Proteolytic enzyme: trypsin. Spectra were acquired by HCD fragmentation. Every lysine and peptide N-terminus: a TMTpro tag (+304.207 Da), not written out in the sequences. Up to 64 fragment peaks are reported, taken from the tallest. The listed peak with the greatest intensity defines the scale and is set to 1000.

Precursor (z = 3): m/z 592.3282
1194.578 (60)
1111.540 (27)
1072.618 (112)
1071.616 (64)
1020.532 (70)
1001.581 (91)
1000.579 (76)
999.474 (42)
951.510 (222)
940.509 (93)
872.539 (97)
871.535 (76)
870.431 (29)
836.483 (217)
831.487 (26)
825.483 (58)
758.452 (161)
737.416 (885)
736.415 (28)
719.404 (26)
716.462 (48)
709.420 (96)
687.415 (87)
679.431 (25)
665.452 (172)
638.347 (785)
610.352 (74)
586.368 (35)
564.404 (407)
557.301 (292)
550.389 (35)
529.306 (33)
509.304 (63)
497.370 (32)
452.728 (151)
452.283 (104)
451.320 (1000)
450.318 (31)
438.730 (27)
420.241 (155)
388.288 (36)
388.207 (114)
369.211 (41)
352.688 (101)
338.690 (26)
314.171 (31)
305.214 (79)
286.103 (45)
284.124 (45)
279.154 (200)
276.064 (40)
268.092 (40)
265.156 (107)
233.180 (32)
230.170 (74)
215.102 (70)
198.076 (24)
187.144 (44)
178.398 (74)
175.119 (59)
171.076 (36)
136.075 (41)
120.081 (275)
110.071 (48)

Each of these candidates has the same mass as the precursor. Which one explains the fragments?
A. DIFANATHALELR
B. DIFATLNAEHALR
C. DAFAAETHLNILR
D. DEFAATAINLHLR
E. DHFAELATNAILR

Option: E; peptide: DHFAELATNAILR. The b and y ion matches total 2 for A, 2 for B, 3 for C, 2 for D and 13 for E.

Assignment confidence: very high, 99%
Annotated peaks: imm(H) at 110.071, imm(F) at 120.081, y1 at 175.119, b2²⁺ at 279.154, whole tag at 305.214, AEL internal at 314.171, b3²⁺ at 352.688, b4²⁺ at 388.207, b1 at 420.241, b5²⁺ at 452.728, a2 at 529.306, b2 at 557.301, y5 at 586.368, y6 at 687.415, y7 at 758.452, y8 at 871.535, y9 at 1000.579, y9 iso1 at 1001.581, y10 at 1071.616